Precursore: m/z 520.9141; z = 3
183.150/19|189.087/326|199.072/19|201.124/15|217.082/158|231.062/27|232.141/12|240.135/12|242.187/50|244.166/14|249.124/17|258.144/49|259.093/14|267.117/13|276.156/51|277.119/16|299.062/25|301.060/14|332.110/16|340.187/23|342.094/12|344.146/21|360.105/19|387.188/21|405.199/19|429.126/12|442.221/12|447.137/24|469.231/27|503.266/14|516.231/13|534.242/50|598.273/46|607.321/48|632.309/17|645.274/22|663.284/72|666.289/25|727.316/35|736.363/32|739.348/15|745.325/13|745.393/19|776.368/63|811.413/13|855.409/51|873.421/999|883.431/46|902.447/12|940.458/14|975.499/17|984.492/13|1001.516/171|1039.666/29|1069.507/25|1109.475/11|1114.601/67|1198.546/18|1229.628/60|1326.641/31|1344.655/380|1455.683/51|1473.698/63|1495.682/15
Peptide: SEDDLKPLEEEEK
Probability: 0.99
Molecular formula: C65H105N15O29
Calculated mass: 1559.7203 Da
Explained intensity: 85%
Backbone bonds with an ion: 11 of 12
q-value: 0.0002
Source protein: Phosphatidylinositol transfer protein PDR16 (PDR16, P53860)
Precursor neutral mass: 1559.720 Da
Ions assigned: a2 189.087 | b2-H2O 199.072 | b2 217.082 | internal DD 231.062 | internal LK 242.187 | y2-H2O 258.144 | internal EE 259.093 | y2 276.156 | b3 332.110 | internal PLE 340.187 | internal EDD-H2O 342.094 | internal DDL 344.146 | internal EDD 360.105 | y3-H2O 387.188 | y3 405.199 | b4-H2O 429.126 | b4 447.137 | internal PLEE 469.231 | y4-H2O 516.231 | y4 534.242 | internal PLEEE 598.273 | y5-H2O 645.274 | y5 663.284 | internal PLEEEE 727.316 | y6 776.368 | y7-H2O 855.409 | y7 873.421 | y8-NH3 984.492 | y8 1001.516 | y9 1114.601 | y10 1229.628 | y11-H2O 1326.641 | y11 1344.655 | y12-H2O 1455.683 | y12 1473.698

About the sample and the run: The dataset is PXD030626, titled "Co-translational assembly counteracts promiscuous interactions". This sample is of Saccharomyces cerevisiae origin. Recorded for this sample: material: affinity pull-down eluate. The proteins were cleaved with trypsin. MS/MS acquired on Orbitrap Fusion Lumos. Fragments with a clear isotope pattern were recalculated as singly charged ions.